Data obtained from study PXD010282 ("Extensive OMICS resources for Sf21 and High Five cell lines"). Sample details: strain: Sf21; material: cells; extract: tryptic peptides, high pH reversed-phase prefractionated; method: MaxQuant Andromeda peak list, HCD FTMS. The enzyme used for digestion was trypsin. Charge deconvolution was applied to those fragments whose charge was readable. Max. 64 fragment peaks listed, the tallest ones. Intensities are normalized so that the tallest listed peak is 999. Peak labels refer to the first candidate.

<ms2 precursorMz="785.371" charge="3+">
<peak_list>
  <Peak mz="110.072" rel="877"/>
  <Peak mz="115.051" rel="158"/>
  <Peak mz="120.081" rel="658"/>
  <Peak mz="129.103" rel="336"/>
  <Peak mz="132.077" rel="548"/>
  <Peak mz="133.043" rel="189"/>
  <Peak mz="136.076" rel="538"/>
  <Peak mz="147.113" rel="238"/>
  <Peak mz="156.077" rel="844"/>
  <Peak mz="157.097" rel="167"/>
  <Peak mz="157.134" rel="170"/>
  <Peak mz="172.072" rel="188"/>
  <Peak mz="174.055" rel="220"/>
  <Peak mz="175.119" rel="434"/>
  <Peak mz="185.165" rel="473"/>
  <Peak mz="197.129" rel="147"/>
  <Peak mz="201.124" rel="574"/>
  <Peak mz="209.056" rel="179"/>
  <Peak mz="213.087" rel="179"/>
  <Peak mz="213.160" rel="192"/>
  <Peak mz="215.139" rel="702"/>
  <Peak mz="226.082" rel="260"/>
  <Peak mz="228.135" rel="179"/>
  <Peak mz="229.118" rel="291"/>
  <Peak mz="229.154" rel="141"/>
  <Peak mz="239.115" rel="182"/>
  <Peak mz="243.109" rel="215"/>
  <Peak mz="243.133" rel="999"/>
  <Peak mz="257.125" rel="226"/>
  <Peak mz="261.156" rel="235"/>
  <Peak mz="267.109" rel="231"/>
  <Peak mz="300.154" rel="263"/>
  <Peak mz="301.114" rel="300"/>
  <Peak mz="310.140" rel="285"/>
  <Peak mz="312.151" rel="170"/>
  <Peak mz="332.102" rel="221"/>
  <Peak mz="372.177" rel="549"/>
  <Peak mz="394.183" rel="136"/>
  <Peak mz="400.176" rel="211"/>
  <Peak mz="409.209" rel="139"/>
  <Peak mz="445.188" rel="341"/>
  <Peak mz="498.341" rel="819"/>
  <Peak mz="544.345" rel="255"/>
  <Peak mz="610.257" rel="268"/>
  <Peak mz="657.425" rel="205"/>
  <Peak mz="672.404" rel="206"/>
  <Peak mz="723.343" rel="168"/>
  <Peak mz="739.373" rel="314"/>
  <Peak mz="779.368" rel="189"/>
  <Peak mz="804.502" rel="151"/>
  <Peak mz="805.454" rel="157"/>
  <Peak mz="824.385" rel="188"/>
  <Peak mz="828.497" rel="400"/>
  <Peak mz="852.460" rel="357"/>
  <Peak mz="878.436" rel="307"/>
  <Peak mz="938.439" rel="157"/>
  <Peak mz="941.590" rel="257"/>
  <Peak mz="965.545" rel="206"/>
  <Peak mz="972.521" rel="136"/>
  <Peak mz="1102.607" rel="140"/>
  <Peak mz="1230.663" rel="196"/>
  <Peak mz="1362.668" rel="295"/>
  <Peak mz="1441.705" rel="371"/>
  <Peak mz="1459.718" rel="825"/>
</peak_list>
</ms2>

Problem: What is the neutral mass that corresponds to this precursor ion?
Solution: 2353.091 Da, where the mass equals 3 times (m/z − 1.00728).

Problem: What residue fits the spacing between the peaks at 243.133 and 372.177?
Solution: The distance between the peaks is 129.044, which fits the residue mass of glutamate (E), 129.043.

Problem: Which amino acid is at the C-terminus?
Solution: The residue is histidine (H).

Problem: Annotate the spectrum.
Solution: Imm-H = 110.072, Imm-C(cam) = 133.043, Imm-Y = 136.076, y1 = 156.077, a2 = 215.139, y2-18 = 239.115, b2 = 243.133, y2 = 257.125, int(PPD) = 310.140, b3 = 372.177, y3 = 394.183, int(PPDV) = 409.209, y5 = 610.257, y6 = 723.343, parent-18^3 = 779.368, y7 = 824.385, y8 = 938.439, y12 = 1362.668, y13-18 = 1441.705, y13 = 1459.718

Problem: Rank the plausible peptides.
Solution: LEELYC[+57.0215]SPPDVLNTLSEHTH (confidence 0.99)

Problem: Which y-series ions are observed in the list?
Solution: y1, y2, y3, y5, y6, y7, y8, y12 and y13.

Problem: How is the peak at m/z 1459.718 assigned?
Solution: Peak m/z 1459.718 -> y13: the last 13 residues (PPDVLNTLSEHTH), charge 1+.

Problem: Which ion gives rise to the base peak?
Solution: Peak at m/z 243.133, assigned b2: the first 2 residues (LE), charge 1+.

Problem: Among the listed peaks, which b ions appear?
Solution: b2 and b3.